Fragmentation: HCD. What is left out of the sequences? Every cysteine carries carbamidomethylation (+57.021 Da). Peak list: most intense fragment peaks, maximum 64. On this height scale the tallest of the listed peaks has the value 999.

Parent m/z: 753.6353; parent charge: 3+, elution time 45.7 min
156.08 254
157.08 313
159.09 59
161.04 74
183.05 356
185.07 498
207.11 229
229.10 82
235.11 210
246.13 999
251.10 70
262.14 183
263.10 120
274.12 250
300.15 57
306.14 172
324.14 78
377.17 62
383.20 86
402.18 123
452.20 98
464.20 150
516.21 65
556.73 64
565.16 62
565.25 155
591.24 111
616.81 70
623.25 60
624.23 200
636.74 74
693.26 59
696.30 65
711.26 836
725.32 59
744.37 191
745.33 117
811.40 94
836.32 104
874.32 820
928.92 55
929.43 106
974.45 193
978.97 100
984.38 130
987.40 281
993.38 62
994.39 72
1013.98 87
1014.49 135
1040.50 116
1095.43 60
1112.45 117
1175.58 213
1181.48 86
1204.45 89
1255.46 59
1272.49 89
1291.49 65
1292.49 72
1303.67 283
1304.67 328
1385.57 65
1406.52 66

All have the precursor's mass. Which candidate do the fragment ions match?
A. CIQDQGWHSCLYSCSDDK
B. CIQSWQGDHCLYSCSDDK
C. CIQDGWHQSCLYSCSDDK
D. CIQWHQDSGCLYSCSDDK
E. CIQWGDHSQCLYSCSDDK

D.

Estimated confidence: 0.99
Annotated peaks: y2 +DK = 262.14 | y3 +D = 377.17 | y4 +S = 464.20 | y5 +C = 624.23 | y6 +S = 711.26 | y7 +Y = 874.32 | y8 +L = 987.40 | y10 +GC = 1204.45 | y11 +S = 1291.49 | y12 +D = 1406.52 | y14++ +HQ = 836.32 | y16++ +QW = 993.38 | b2 +CI = 274.12 | b3 +Q = 402.18 | b5 +WH = 725.32 | b9 = 1112.45 | b9++ = 556.73 | b10 +C = 1272.49 | b10++ = 636.74 | b11 +L = 1385.57 | y16-H2O++ = 984.38 | b9-NH3 = 1095.43 | b10-NH3 = 1255.46 | a2 = 246.13 | YS internal = 251.10 | WH internal = 324.14 | QWH internal = 452.20 | imm(W) = 159.09 | y11 iso1 = 1292.49